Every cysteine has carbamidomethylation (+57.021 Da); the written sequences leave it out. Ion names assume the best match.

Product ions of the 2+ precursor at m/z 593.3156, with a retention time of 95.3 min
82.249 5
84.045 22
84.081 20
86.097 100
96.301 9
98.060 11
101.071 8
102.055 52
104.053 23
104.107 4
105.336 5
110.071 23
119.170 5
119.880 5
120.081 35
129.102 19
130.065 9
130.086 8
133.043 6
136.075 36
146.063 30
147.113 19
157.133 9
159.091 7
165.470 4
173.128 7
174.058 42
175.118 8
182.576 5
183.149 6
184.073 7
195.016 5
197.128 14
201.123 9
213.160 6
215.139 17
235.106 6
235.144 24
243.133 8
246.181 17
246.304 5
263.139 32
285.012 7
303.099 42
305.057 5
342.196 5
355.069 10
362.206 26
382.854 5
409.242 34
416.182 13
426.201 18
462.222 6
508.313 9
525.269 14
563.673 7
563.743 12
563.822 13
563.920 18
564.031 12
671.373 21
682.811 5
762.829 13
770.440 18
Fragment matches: 147.11 y1; 246.18 y2; 409.24 y3; 508.31 y4; 671.37 y5; 770.44 y6; 174.06 b1; 303.10 b2; 416.18 b3; 129.10 y1-H2O; 130.09 y1-NH3; 146.06 a1; 213.16 IV internal; 215.14 EI-CO internal; 235.14 VY-CO internal; 243.13 EI internal; 263.14 VY internal; 362.21 VYV internal; 426.20 YVY internal; 525.27 VYVY internal; 84.05 imm. E-H2O; 84.08 imm. K-NH3; 86.10 imm. L/I; 102.06 imm. E; 104.05 imm. M; 136.08 imm. Y
Candidates:
1. (ac)-MEIVYVYVK (prob. 0.99)
Molecular formula: C57H88N10O15S
Monoisotopic mass: 1184.6151 Da
Error: +1.3 ppm
Explained intensity: 66%
Bond coverage: 8 of 8
Protein: Dynein axonemal intermediate chain 2 (JEQ12_002403, A0A6P3TLF9)
Species: Ovis aries
Precursor neutral mass: 1184.617 Da
Residues whose order the peaks leave open: none

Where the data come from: This sample is of Ovis aries origin. Experimental condition: strain: hair sheep. Enzyme: trypsin. Data were collected on Q Exactive Plus.